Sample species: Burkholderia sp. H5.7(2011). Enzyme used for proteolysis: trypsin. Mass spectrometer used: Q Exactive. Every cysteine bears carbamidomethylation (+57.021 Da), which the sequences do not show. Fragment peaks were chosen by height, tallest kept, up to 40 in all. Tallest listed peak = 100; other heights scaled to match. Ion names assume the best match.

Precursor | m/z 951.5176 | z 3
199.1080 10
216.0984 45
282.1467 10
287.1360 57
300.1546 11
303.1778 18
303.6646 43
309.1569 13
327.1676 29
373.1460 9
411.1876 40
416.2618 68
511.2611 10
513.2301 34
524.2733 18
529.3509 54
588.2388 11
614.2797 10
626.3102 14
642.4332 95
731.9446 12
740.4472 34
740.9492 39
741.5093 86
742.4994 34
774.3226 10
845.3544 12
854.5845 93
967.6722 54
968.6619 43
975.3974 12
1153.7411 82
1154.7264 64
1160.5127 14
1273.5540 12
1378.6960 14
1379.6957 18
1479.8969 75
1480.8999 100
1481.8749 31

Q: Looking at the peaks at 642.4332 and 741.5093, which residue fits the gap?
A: Observed 99.0761, residue mass 99.0684, matched to valine (V).

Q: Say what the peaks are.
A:
303.1778  y2 +QR
416.2618  y3 +L
529.3509  y4 +L
642.4332  y5 +L
741.5093  y6 +V
854.5845  y7 +L
967.6722  y8 +I
1153.7411  y10 +GE
1479.8969  y13 +PTQ
740.4472  y13^2+
216.0984  b2 +SQ
287.1360  b3 +A
588.2388  b5 +WD
774.3226  b6 +W
845.3544  b7 +A
731.9446  y13-NH3^2+
199.1080  int(TP)
282.1467  int(TPT-H2O)
300.1546  int(TPT)
309.1569  int(PTQ-H2O)
327.1676  int(PTQ)
513.2301  int(PTQGE)
740.9492  y13^2+ iso1
1480.8999  y13 iso1

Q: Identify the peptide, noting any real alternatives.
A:
1. SQAWDWAEGAGLTPTQGEILVLLLQR (90%)

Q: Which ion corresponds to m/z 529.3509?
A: The peak at m/z 529.3509 belongs to y4, i.e. the last 4 residues (LLQR), charge 1+.

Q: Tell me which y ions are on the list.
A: y2, y3, y4, y5, y6, y7, y8, y10 and y13.

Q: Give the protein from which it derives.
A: MarR family transcriptional regulator (WT26_03710, A0A1B4PMP0, Burkholderia cepacia), residues 27 to 52; it is shared, with other genes numbering 9.

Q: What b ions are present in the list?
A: b2, b3, b5, b6 and b7.